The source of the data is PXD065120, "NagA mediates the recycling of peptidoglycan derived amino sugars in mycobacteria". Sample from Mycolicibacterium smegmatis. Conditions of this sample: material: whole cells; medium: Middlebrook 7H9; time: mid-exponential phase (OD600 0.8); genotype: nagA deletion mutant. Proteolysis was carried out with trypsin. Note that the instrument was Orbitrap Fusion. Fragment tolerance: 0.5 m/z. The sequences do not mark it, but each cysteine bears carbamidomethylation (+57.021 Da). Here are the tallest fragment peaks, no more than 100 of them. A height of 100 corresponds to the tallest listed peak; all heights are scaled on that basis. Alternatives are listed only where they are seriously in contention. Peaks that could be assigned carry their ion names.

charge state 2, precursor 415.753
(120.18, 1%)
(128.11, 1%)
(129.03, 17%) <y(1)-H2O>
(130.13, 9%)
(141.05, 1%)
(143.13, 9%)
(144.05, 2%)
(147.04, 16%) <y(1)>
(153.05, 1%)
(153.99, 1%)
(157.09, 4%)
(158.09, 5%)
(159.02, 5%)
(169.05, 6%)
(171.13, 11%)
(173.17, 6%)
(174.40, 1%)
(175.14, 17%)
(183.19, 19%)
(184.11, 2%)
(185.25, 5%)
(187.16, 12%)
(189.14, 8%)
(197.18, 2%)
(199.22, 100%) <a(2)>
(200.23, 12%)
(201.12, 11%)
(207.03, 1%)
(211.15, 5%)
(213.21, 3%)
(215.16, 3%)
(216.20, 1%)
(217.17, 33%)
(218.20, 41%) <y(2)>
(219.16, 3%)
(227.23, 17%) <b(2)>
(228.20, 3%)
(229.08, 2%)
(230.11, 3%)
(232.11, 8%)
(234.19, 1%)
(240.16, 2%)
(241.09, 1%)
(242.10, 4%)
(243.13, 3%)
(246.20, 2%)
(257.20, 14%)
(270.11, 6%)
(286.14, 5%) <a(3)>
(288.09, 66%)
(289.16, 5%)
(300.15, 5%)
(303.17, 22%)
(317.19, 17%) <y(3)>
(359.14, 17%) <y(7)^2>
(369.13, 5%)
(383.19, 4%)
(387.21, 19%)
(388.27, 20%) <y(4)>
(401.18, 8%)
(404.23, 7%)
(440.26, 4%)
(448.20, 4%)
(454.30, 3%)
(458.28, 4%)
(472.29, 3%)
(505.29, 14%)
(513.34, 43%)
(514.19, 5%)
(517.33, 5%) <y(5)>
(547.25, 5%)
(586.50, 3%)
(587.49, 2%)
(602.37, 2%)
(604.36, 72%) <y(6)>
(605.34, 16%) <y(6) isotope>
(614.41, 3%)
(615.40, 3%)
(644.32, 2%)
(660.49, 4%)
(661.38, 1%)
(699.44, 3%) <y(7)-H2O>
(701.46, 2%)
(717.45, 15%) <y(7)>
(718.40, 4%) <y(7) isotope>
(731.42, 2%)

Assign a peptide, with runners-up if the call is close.
LLSEAVAK
Confidence: 99%
Not ruled out: none found